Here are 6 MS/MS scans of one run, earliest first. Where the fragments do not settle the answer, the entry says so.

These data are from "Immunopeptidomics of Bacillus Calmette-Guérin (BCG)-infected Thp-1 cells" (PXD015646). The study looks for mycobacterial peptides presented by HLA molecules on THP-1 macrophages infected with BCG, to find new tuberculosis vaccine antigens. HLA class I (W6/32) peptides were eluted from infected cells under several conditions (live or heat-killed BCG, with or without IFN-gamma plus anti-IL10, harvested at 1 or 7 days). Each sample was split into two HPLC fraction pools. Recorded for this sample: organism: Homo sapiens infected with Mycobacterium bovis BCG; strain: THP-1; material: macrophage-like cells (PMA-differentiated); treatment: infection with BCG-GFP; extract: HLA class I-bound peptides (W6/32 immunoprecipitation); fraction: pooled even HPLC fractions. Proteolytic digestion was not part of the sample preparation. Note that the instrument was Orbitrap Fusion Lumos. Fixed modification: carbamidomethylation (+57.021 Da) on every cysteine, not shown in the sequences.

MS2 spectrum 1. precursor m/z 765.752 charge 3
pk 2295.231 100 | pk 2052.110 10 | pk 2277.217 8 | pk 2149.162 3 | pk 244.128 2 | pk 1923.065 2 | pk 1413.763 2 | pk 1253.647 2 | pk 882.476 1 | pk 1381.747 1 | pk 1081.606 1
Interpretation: PKRKAEGDAKGDKAKVKDEPQ (0.90)
Matched peaks:
2295.231  precursor
2052.110  b19
2149.162  b20
244.128  y2
1923.065  b18
1413.763  y13
1253.647  b12
882.476  b8
1381.747  b13
1081.606  b10

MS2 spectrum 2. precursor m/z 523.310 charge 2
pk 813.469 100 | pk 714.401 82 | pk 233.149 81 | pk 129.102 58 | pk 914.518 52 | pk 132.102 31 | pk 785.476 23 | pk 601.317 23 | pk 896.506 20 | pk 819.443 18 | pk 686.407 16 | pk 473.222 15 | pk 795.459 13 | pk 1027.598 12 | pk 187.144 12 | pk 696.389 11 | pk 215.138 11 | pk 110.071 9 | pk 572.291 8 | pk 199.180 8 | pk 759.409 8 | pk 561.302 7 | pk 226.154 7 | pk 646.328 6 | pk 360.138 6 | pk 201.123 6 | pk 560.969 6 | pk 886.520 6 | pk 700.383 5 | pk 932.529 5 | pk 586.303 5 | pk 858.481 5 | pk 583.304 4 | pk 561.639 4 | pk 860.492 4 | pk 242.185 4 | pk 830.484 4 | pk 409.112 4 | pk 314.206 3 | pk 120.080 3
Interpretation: not identified

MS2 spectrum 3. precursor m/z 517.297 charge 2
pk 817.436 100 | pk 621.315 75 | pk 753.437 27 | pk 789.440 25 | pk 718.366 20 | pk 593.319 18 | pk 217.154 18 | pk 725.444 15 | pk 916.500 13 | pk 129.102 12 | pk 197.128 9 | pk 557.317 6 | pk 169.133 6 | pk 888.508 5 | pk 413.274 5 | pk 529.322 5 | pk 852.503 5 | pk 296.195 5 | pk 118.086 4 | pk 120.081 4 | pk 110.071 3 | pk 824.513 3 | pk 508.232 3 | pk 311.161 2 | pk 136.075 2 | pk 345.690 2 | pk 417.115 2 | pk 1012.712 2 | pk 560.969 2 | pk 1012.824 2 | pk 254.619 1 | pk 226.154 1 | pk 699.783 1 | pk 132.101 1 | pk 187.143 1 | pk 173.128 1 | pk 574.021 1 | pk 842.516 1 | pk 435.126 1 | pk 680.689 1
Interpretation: RM(+15.99)FGIPVVV (0.95)
Matched peaks:
817.436  b7
621.315  b5
753.437  b7-CH4SO
789.440  a7
718.366  b6
593.319  a5
217.154  y2
916.500  b8
197.128  PV internal
557.317  b5-CH4SO
169.133  PV-CO internal
888.508  a8
413.274  y4
852.503  b8-CH4SO
296.195  PVV internal
118.086  y1
120.081  immonium F
508.232  b4
311.161  b5²⁺
254.619  b4²⁺

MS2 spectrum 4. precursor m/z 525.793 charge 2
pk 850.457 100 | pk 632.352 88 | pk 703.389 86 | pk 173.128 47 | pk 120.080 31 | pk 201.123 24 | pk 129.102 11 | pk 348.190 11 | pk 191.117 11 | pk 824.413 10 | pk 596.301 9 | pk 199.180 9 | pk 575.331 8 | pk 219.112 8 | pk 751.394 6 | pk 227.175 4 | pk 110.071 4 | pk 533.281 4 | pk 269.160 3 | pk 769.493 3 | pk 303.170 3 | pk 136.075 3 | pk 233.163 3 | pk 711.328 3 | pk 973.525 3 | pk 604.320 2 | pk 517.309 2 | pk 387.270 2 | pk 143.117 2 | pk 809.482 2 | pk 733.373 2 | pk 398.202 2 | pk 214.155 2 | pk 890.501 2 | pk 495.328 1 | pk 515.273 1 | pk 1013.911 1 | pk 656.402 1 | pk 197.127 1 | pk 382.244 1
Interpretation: SLFAGGMLRV (0.95)
Matched peaks:
850.457  y8
632.352  y6
703.389  y7
173.128  a2
120.080  immonium F
201.123  b2
348.190  b3
191.117  FA-CO internal
575.331  y5
219.112  FA internal
387.270  y3

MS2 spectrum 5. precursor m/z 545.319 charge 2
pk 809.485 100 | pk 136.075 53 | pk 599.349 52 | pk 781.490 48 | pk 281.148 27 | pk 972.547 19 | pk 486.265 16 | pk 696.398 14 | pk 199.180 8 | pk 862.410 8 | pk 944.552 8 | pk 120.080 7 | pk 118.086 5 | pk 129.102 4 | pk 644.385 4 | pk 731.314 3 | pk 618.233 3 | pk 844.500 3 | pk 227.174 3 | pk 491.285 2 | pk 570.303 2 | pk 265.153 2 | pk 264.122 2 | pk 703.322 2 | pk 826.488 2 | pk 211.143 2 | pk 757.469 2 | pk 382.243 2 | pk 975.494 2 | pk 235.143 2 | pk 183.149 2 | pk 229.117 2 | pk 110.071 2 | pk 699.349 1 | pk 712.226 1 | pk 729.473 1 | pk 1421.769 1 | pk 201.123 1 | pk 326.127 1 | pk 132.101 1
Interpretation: RTLDLPIYV (0.90)
Matched peaks:
809.485  b7
136.075  immonium Y
599.349  b5
781.490  a7
281.148  y2
972.547  b8
486.265  b4
696.398  b6
944.552  a8
118.086  y1
491.285  y4
211.143  LP internal
183.149  LP-CO internal
229.117  LD internal
201.123  LD-CO internal

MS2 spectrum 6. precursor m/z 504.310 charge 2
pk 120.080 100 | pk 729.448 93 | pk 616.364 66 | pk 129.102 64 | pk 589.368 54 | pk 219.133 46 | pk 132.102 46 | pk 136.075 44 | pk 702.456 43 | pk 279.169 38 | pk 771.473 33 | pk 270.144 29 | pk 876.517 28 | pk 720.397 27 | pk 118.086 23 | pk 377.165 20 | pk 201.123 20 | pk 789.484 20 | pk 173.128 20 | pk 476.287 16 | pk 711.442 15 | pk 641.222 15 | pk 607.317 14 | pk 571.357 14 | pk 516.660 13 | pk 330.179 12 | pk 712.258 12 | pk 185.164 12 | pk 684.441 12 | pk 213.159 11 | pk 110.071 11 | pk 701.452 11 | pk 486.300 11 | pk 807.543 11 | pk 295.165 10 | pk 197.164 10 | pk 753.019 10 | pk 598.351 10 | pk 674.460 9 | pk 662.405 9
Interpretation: KLFSILSTV (0.95)
Matched peaks:
120.080  immonium F
589.368  b5
219.133  y2
702.456  b6
771.473  b7-H2O
118.086  y1
201.123  y2-H2O
789.484  b7
476.287  b4
571.357  b5-H2O
684.441  b6-H2O
674.460  a6